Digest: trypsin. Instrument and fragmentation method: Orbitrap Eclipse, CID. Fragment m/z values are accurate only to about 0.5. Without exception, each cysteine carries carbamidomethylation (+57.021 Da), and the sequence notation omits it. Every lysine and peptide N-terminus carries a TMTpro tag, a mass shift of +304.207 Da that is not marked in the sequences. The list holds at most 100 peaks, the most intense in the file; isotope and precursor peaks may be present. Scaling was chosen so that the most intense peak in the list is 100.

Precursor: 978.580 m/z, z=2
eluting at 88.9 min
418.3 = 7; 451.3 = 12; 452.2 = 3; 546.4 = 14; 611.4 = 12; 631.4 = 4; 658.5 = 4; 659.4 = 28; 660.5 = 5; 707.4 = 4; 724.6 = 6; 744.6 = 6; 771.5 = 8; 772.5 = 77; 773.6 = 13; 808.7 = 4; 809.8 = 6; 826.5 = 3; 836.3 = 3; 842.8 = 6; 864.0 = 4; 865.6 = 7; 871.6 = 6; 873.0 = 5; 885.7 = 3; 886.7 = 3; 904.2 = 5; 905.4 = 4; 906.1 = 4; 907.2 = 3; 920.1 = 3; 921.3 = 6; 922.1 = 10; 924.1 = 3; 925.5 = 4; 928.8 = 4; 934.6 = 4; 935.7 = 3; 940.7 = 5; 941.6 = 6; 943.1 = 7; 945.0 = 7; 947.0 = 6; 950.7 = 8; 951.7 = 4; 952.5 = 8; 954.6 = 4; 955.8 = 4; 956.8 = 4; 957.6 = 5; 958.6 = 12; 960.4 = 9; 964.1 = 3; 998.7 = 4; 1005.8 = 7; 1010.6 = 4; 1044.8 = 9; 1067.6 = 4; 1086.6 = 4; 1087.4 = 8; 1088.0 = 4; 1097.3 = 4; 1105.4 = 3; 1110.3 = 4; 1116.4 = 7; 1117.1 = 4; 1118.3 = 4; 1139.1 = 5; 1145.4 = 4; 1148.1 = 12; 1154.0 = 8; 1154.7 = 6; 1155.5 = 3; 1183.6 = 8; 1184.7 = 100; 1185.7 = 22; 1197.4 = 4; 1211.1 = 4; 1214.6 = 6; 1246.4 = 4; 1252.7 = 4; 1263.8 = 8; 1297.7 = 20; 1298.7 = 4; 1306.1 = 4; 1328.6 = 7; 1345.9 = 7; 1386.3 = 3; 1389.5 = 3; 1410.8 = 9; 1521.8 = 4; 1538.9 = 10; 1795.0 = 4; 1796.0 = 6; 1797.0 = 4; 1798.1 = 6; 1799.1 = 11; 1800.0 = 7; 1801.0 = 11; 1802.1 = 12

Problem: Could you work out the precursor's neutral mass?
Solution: By the relation M = (m/z − 1.00728) × 2, M is 1955.145 Da.

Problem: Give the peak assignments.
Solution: 1184.7 = y7; 772.5 = b4; 659.4 = b3; 1185.7 = y7 M+1; 1297.7 = y8; 546.4 = b2; 773.6 = b4 M+1; 451.3 = y1; 958.6 = y5; 611.4 = y2; 1538.9 = y10; 1410.8 = y9; 1345.9 = b9; 418.3 = b1; 941.6 = y5-NH3; 871.6 = y4; 744.6 = a4; 660.5 = b3 M+1; 631.4 = a3; 707.4 = y3-NH3; 1067.6 = b7-H2O; 998.7 = b6; 1298.7 = y8 M+1; 1521.8 = y10-NH3; 452.2 = y1 M+1

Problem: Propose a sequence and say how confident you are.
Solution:
#1 LQLLPESFICK 0.99

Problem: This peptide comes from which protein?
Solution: F-box only protein 7 (FBXO7, Q9Y3I1), residues 277 to 287.